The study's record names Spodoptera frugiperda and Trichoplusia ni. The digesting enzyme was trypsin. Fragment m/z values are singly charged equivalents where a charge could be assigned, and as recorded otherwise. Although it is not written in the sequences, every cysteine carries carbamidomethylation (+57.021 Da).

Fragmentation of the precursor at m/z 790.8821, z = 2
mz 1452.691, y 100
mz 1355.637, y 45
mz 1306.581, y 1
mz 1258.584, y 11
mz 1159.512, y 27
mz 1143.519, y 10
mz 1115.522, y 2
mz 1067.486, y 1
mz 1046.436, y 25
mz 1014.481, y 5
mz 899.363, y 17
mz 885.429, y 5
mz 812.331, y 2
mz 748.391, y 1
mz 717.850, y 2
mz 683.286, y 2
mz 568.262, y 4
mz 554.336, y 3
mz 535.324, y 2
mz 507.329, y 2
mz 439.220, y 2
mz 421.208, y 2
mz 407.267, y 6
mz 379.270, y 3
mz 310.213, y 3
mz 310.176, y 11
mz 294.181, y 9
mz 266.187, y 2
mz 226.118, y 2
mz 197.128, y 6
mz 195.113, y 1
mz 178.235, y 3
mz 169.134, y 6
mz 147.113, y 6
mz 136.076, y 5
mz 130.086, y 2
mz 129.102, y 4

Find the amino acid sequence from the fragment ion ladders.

The precursor's neutral mass is 1579.750 Da, given m/z 790.8821 and charge 2+.

y series, C-terminal end first, starting from the mass of water plus a proton (19.018):
y1 147.113: +128.095 = K
y2 310.176: +163.063 = Y
y3 439.220: +129.044 = E
y4 568.262: +129.042 = E
y5 683.286: +115.024 = D
y6 812.331: +129.045 = E
y7 899.363: +87.032 = S
y8 1046.436: +147.073 = F
y9 1159.512: +113.076 = L/I
y10 1258.584: +99.072 = V
y11 1355.637: +97.053 = P
y12 1452.691: +97.054 = P
From: last y ion; to: whole peptide (MH+); difference: 128.07 = a gap consistent with Q, or A + G

Reading the b ions from the N-terminus, with a proton (1.007) as the start:
b(n) 226.118: +225.111 = a gap consistent with P + Q
b(n) 535.324: +309.206 = a gap (residues unknown)

These singly charged ions give only part of the sequence: [128.07]PPVLFSEDEEYK. L = Leu or Ile.

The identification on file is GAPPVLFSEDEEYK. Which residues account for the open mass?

128.07: GA, 128.059 by calculation
Calculated mass 1579.741 Da; observed 1579.750 Da.

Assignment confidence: 90%
Peak labels:
* 129.102 = y(1)-H2O
* 130.086 = y(1)-NH3
* 136.076 = immonium Y
* 147.113 = y(1)
* 169.134 = internal PV-CO
* 195.113 = internal PP
* 197.128 = internal PV
* 226.118 = b(3)
* 294.181 = internal PPV
* 310.176 = y(2)
* 310.213 = internal PVL
* 407.267 = internal PPVL
* 421.208 = y(3)-H2O
* 439.220 = y(3)
* 507.329 = a(6)
* 535.324 = b(6)
* 554.336 = internal PPVLF
* 568.262 = y(4)
* 683.286 = y(5)
* 717.850 = y(12)-H2O++
* 812.331 = y(6)
* 899.363 = y(7)
* 1046.436 = y(8)
* 1159.512 = y(9)
* 1258.584 = y(10)
* 1355.637 = y(11)
* 1452.691 = y(12)